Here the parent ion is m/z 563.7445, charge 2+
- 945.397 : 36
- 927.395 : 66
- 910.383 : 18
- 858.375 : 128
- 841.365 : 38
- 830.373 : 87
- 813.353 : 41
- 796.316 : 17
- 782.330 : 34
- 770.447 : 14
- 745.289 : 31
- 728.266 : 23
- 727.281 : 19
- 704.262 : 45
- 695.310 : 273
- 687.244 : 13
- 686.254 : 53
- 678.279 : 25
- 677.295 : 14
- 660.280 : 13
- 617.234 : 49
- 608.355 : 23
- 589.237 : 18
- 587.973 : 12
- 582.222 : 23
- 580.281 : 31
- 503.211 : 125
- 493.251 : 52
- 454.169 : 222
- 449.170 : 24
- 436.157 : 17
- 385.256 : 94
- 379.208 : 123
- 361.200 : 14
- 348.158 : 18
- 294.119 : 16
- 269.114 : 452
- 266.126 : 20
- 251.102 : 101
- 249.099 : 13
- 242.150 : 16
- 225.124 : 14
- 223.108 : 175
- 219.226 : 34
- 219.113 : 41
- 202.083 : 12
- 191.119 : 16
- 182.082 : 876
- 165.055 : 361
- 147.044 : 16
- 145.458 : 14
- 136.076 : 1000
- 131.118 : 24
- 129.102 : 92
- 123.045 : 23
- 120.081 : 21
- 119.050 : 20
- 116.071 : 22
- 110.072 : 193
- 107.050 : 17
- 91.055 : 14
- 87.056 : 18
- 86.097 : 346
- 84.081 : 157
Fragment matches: 182.082 is y1, 269.114 is y2, 242.150 is b2, 379.208 is b3, 493.251 is b4, 580.281 is b5, 695.310 is b6, 348.158 is b6^2, 858.375 is b7, 945.397 is b8, 251.102 is y2-H2O, 225.124 is b2-NH3, 361.200 is b3-H2O, 677.295 is b6-H2O, 678.279 is b6-NH3, 927.395 is b8-H2O, 830.373 is a7, 202.083 is internal NS, 266.126 is internal QH, 454.169 is internal HNSD, 86.097 is L/I immonium, 87.056 is N immonium, 110.072 is H immonium, 136.076 is Y immonium
Peptide call: IQHNSDYSY (prob. 99%)
Modifications: none | Molecular formula: C49H67N13O18 | Precursor error: +1.5 ppm | Explained intensity: 69% | Cleavages seen: 7 of 8 | Measured neutral mass: 1125.474 Da | Order not fixed by the main ion series: I1-Q2

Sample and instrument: The material is from Homo sapiens. Prep note: protease digestion skipped. Spectra from orbitrap.